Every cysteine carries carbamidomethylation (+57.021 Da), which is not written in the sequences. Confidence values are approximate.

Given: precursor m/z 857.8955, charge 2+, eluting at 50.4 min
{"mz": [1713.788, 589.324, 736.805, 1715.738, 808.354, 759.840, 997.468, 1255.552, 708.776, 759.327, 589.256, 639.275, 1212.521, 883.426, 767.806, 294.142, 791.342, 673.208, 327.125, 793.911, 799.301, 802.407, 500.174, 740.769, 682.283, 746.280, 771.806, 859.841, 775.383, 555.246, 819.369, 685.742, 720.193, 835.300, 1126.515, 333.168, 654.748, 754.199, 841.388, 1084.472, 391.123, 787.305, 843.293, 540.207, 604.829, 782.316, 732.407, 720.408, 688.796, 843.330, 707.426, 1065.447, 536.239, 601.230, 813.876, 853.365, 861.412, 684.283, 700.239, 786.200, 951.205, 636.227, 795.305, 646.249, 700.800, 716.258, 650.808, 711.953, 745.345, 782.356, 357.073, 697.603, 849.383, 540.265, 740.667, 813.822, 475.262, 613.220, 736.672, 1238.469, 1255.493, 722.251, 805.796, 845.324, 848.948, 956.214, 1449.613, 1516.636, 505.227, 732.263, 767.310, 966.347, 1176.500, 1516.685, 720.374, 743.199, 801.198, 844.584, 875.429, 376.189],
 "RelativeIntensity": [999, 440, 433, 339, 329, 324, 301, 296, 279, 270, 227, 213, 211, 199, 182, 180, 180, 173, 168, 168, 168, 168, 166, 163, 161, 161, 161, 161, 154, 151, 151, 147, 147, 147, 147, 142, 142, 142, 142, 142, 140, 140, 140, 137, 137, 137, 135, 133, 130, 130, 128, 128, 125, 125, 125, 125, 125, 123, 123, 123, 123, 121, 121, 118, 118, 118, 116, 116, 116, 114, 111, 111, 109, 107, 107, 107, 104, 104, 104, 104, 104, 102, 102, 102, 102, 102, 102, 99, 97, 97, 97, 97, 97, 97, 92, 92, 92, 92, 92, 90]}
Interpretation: VVTCEENYMEVSVR (prob. 0.99)
Calculated mass: 1713.7702 Da
Precursor mass error: +3.6 ppm
Explained intensity: 16%
Backbone bonds with an ion: 9 of 13
Neutral mass: 1713.776 Da
Order taken from the database: T3-C4, V11-R14
Fragment assignments: 589.32 y5, 808.35 y13²⁺, 997.47 y8, 1255.55 y10, 589.26 b5, 883.43 y7, 555.25 y9-NH3²⁺, 1126.52 y9, 849.38 p-NH3²⁺, 1238.47 b10-NH3, 1255.49 b10, 1516.64 y12, 720.37 y6

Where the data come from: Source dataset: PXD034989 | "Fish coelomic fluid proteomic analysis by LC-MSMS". Digest: trypsin. Mass spectrometer used: timsTOF Pro.